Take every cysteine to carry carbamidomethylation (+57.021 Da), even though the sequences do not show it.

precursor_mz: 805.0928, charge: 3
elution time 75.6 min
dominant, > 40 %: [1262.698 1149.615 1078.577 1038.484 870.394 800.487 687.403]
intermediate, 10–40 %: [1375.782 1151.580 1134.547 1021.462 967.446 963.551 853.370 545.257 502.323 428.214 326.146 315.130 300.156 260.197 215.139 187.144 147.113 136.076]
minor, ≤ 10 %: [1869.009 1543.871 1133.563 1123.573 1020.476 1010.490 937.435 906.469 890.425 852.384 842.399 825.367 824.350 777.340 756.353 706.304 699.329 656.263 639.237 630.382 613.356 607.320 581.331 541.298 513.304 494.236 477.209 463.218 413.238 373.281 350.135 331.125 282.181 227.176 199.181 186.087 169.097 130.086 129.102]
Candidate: TITDNPGGNPAILADYLGQEILK, 99%
Modified residues: none
Molecular formula: C107H173N27O36
Matched intensity: 89%
Cleavages seen: 18 of 22
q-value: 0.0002
Measured neutral mass: 2412.257 Da
Order not shown by the fragments: T1-I2, T3-N5, P6-G7
Peak annotations:
| m/z | ion |
|---|---|
| 147.113 | y1 |
| 260.197 | y2 |
| 373.281 | y3 |
| 187.144 | y3++ |
| 502.323 | y4 |
| 630.382 | y5 |
| 687.403 | y6 |
| 800.487 | y7 |
| 963.551 | y8 |
| 1078.577 | y9 |
| 1149.615 | y10 |
| 1262.698 | y11 |
| 1375.782 | y12 |
| 1543.871 | y14 |
| 1869.009 | y18 |
| 215.139 | b2 |
| 545.257 | b5 |
| 699.329 | b7 |
| 756.353 | b8 |
| 870.394 | b9 |
| 967.446 | b10 |
| 1038.484 | b11 |
| 129.102 | y1-H2O |
| 130.086 | y1-NH3 |
| 613.356 | y5-NH3 |
| 852.384 | b9-H2O |
| 853.370 | b9-NH3 |
| 1020.476 | b11-H2O |
| 1021.462 | b11-NH3 |
| 1133.563 | b12-H2O |
| 1134.547 | b12-NH3 |
| 842.399 | a9 |
| 1010.490 | a11 |
| 169.097 | int PA |
| 186.087 | int GQ |
| 199.181 | int IL-CO |
| 227.176 | int IL |
| 282.181 | int PAI |
| 300.156 | int LAD |
| 315.130 | int GQE |
| 326.146 | int NPGG |
| 331.125 | int TDN |
| 350.135 | int ADY |
| 413.238 | int ILAD |
| 428.214 | int LGQE |
| 463.218 | int LADY |
| 494.236 | int PGGNPA |
| 581.331 | int PAILAD |
| 136.076 | imm(Y) |

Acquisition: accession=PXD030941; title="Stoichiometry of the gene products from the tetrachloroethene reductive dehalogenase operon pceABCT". Digestion: trypsin. For these measurements the instrument was Orbitrap Exploris 480.